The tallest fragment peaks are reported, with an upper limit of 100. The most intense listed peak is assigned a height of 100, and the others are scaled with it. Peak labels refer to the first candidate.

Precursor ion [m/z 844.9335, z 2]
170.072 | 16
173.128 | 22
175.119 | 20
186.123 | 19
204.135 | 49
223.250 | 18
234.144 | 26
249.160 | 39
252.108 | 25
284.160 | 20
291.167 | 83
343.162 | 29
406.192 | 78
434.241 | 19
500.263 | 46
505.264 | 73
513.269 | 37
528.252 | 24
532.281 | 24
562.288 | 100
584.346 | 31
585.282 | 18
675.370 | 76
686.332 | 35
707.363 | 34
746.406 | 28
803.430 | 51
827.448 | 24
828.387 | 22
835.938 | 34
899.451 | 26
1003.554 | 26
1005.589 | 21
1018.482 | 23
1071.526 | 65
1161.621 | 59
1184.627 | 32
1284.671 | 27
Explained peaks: 204.135 -> y2 +GK | 291.167 -> y3 +S | 406.192 -> y4 +D | 505.264 -> y5 +V | 746.406 -> y8 +GAI | 803.430 -> y9 +G | 1003.554 -> y11 +SI | 1161.621 -> y13 +GT | 528.252 -> b5 | 585.282 -> b6 +G | 686.332 -> b7 +T | 1071.526 -> b12 | 1184.627 -> b13 +I | 186.123 -> y2-H2O | 249.160 -> a2 | 500.263 -> a5 | 835.938 -> precursor-H2O^2+ | 252.108 -> int GGH
Shortlist:
1. YLGGHGTSIGGAIVDSGK - high, 99%
PTMs: none; Theoretical neutral mass: 1687.8529 Da; Mass error: -0.3 ppm; Bond coverage: 10 of 17; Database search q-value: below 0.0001; From protein: O-acetylhomoserine/O-acetylserine sulfhydrylase (metY, Q1LEF8); Position in protein: 209-226; Stretches of unproven order: Y1-H5, S8-I9, G11-A12, G17-K18

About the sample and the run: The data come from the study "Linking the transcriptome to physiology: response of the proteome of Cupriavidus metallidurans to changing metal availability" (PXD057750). Species of origin: Cupriavidus metallidurans CH34. The sample: medium: Tris-buffered mineral salt medium with sodium gluconate. Proteins were cut into peptides with trypsin. Acquired on Orbitrap Exploris 480 with HCD.